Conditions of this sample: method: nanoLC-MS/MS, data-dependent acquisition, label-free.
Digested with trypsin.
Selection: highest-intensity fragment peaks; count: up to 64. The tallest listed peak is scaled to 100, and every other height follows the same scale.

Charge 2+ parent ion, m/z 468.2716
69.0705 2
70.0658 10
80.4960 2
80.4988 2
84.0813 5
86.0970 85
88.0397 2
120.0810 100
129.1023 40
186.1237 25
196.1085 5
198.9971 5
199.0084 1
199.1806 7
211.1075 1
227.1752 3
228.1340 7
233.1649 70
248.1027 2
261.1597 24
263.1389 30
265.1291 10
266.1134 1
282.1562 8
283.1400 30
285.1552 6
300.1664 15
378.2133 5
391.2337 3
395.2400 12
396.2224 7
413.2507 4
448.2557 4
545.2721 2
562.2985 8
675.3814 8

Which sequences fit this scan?
FLINGKPF
Confidence: confident

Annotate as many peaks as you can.
120.0810 Imm-F; 86.0970 Imm-L/I; 233.1649 a2; 263.1389 y2; 186.1237 internal GK; 261.1597 b2; 300.1664 internal NGK; 70.0658 Imm-P; 675.3814 y6; 562.2985 y5; 228.1340 internal IN; 199.1806 internal LI-CO; 285.1552 internal ING; 84.0813 Imm-K-NH3; 448.2557 y4; 413.2507 internal INGK; 391.2337 y3; 227.1752 internal LI; 545.2721 y5-NH3

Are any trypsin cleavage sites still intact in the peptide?
Missed sites: 0.